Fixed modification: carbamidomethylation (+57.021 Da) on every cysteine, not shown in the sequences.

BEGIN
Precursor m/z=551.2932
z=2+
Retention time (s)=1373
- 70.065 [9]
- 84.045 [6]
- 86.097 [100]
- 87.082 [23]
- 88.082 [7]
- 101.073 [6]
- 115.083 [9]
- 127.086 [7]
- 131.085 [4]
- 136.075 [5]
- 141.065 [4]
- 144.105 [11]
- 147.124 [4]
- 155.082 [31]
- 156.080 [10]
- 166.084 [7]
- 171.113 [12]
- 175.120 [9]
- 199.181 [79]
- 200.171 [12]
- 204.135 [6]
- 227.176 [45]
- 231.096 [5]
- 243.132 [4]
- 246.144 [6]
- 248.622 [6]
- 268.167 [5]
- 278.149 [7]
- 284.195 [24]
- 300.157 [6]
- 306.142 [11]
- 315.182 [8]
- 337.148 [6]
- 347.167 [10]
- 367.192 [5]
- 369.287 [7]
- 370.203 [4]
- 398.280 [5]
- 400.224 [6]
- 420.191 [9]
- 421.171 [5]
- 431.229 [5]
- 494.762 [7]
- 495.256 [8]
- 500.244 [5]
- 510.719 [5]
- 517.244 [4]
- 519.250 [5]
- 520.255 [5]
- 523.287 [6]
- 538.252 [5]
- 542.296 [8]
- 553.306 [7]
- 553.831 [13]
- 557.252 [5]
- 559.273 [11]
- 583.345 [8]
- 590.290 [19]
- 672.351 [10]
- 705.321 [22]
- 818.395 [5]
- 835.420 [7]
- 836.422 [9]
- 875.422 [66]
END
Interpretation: LIGLDAATGDR (very strong, 99%)
Matched intensity: 54%
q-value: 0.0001
Residues the ladder does not order: A7-T8, G9-D10
Peak labels:
86.097 → Imm-L/I
171.113 → internal IG
175.120 → y1
199.181 → a2
227.176 → b2
284.195 → b3
300.157 → internal LDA
347.167 → y3
494.762 → y10 2+
519.250 → y5
542.296 → precursor-H2O 2+
583.345 → b6
590.290 → y6
705.321 → y7
818.395 → y8
875.422 → y9

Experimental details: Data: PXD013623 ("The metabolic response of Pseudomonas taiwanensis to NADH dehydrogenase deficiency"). The material is from Pseudomonas taiwanensis. The study tests whether the three respiratory-chain NADH dehydrogenases of the obligate aerobe Pseudomonas taiwanensis are essential, and how knocking out their genes affects physiology and metabolism. Proteomes of wild type and knockout strains were sampled at early, mid and late exponential growth. Protein cleavage by trypsin. The mass spectrometer used for acquisition was 6550 iFunnel Q-TOF LC/MS.